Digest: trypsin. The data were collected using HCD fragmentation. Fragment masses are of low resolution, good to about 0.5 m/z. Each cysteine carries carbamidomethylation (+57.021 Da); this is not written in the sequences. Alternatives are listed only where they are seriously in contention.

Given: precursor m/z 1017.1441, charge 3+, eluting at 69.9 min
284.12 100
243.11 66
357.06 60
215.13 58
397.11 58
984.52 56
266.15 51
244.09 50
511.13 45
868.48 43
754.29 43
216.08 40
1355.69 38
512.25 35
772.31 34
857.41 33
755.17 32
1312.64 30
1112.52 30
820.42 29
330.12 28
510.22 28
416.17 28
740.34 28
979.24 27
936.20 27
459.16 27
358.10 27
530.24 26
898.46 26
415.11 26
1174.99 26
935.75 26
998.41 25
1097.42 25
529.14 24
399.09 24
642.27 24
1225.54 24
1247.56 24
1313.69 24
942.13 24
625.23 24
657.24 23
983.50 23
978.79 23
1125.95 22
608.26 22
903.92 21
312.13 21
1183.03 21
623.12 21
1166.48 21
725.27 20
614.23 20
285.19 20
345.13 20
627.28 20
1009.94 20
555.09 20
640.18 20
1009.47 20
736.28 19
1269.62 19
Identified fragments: 284.12 y2+ +HK | 399.09 y3+ +D | 512.25 y4+ +L | 627.28 y5+ +D | 740.34 y6+ +L | 868.48 y7+ +K | 983.50 y8+ +D | 1112.52 y9+ +E | 1225.54 y10+ +L | 1312.64 y11+ +S | 725.27 y12++ +H | 1174.99 y19++ | 243.11 b2+ +IE | 330.12 b3+ +S | 1269.62 b21++ | 266.15 y2-H2O+ | 1183.03 y20-H3PO4++ | 1247.56 y21-H3PO4++ | 312.13 b3-H2O+ | 898.46 b8-H3PO4+ | 820.42 b14-H3PO4++ | 215.13 a2+ | 614.23 b11-H3PO4++ or b16-H3PO4+++ | 903.92 b15-H2O++ or y23-H3PO4+++ | 984.52 precursor-H3PO4+++ | 1313.69 y11+ isotope
Ranking:
1. IESQENS[Phospho]KLSQEFHSLEDKLDLDHK (moderate, 70%)
2. IESQENSKLS[Phospho]QEFHSLEDKLDLDHK (very weak, 20%)
Measured neutral mass: 3048.410 Da